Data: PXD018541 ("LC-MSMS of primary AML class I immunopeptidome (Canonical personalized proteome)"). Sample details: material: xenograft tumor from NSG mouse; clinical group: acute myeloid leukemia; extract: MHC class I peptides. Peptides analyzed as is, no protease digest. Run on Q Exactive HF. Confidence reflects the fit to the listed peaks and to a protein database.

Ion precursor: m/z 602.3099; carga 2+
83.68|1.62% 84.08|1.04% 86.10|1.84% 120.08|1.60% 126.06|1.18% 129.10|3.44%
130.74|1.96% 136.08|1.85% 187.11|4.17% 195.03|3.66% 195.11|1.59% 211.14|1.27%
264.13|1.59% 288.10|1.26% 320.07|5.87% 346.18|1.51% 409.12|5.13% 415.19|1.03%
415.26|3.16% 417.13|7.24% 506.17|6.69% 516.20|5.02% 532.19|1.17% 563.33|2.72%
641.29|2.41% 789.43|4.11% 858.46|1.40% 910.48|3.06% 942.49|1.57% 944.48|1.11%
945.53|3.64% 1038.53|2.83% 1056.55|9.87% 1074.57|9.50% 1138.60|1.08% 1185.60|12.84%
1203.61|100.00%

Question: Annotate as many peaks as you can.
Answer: 563.33 y4, 789.43 y6 +PE, 945.53 y7 +R, 1074.57 y8 +E, 415.19 b3 +EER, 641.29 b5 +PE, 910.48 b7 +LR, 1038.53 b8 +Q, 1203.61 p, 86.10 imm. L/I, 120.08 imm. F

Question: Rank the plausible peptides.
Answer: EERPELRQF 99%